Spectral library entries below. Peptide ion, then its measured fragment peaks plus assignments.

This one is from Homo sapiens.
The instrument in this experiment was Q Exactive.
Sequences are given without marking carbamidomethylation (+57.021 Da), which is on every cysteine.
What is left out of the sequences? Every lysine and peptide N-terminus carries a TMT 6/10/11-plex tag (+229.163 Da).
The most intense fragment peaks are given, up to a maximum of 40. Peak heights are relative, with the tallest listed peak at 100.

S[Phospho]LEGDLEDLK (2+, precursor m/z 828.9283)
(102.0555,11) imm. E
(110.0716,7)
(120.0812,25)
(136.0760,23)
(138.0551,8)
(141.1023,3)
(169.0973,4)
(169.1337,3)
(173.1499,36)
(175.1566,18)
(176.1599,31)
(188.1597,10)
(201.1239,3)
(230.1705,100) tag ion
(248.1812,16)
(259.0917,4)
(299.1924,24)
(302.4959,4)
(317.2019,4)
(376.2758,60) y1
(384.2800,8)
(397.1691,9) b1
(412.2759,11) b2-H3PO4
(430.2867,3)
(489.3607,63) y2
(505.3173,3)
(541.2249,3)
(541.3190,9) b3-H3PO4
(604.3887,13) y3
(694.3315,4)
(713.3662,13) b5-H3PO4
(731.3771,4)
(733.4285,4) y4
(780.4386,7)
(846.5165,15) y5
(1018.5606,3) y7
(1070.5198,9) b8-H3PO4
(1384.7302,4)
(1386.7383,3)
(1401.7446,4)
Posterior probability: 0.99

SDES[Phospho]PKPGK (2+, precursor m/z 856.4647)
(155.1263,6)
(156.1234,5)
(157.1331,4)
(158.1363,6)
(159.1332,5)
(173.1499,12)
(175.1193,4)
(175.1567,6)
(176.1599,11)
(186.1534,5)
(188.1599,8)
(229.1674,4)
(230.1705,100) tag ion
(247.1973,5)
(248.1809,17)
(273.2121,4)
(303.2229,4)
(313.2443,4)
(317.2023,8) b1
(331.2182,5)
(345.1975,11)
(376.2760,29) y1
(386.2599,10)
(432.2296,34) b2
(455.3184,6) internal PK
(505.3174,5)
(530.3507,44) y3
(533.2773,4) a3
(561.2724,15) b3
(625.3555,4)
(630.2939,40) b4-H3PO4
(745.3213,7)
(798.4674,4)
(807.4783,33) parent-H3PO4^2+
(816.4837,7)
(984.6622,14) y5
(1084.6046,4) b6-H3PO4
(1182.7247,5) y7-H3PO4
(1455.8115,5)
(1456.8254,7)
Posterior probability: 0.99

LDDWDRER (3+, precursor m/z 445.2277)
(102.0554,7) imm. E
(110.0717,23)
(112.0873,20) imm. R-NH3
(115.0869,7)
(116.0710,10)
(120.0810,14)
(132.0810,10)
(149.0450,36)
(158.0926,9) y1-NH3
(159.0919,67) imm. W
(167.0557,22)
(170.0601,7)
(173.1497,9)
(175.1190,53) y1
(207.3050,15)
(225.0428,10)
(230.1703,71) tag ion
(230.6351,21) y3^2+
(248.1807,17)
(286.1511,8) y2-H2O
(304.1616,16) y2
(315.2596,11) a1
(324.9863,10)
(331.2174,7)
(341.0179,25)
(343.2540,17) b1
(359.0285,100)
(367.2705,18)
(376.2758,60)
(381.1880,21) y5^2+
(388.2383,6)
(409.2922,51)
(427.3031,31)
(443.2357,7) y3-NH3
(458.2812,31) b2
(487.3079,17)
(501.3240,7)
(558.2629,17) y4-NH3
(573.3085,54) b3
(586.3776,7)
Posterior probability: 0.99